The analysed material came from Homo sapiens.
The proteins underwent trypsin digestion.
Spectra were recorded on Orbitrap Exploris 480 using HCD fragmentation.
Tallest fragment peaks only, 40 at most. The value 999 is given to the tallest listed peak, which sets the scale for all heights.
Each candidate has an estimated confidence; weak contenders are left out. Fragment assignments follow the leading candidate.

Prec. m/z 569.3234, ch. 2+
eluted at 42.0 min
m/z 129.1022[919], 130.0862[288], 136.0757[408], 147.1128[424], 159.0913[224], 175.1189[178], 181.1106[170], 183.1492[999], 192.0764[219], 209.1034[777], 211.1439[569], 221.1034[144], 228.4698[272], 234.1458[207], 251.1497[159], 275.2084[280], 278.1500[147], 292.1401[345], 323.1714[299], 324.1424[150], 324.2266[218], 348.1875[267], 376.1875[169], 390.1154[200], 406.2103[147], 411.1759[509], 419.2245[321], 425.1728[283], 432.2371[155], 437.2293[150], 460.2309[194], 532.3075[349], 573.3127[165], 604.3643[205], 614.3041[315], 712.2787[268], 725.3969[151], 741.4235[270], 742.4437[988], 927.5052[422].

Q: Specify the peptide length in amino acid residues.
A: 9 residues.

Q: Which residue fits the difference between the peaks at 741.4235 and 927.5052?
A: They sit 186.0817 apart, and that matches tryptophan (W) (residue mass 186.0793).

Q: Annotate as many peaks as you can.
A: 147.1128 = y_1+ +K; 275.2084 = y_2+ +K; 604.3643 = y_5+ +LTD; 741.4235 = y_6+ +H; 927.5052 = y_7+ +W; 211.1439 = b_2+ +PI; 129.1022 = y_1-H2O+; 130.0862 = y_1-NH3+; 183.1492 = a_2+; 437.2293 = int. IWH; 159.0913 = W immonium

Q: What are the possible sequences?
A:
1. PIWHLTDKK (99%)

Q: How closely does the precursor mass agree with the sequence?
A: The calculated m/z is 569.3244, so the error is -1.7 ppm.

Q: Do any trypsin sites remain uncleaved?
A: Yes: after K8 (1 in all).

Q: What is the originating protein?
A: Double-stranded RNA-specific adenosine deaminase (ADAR, P55265), residues 351 to 359.

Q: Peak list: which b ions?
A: b2.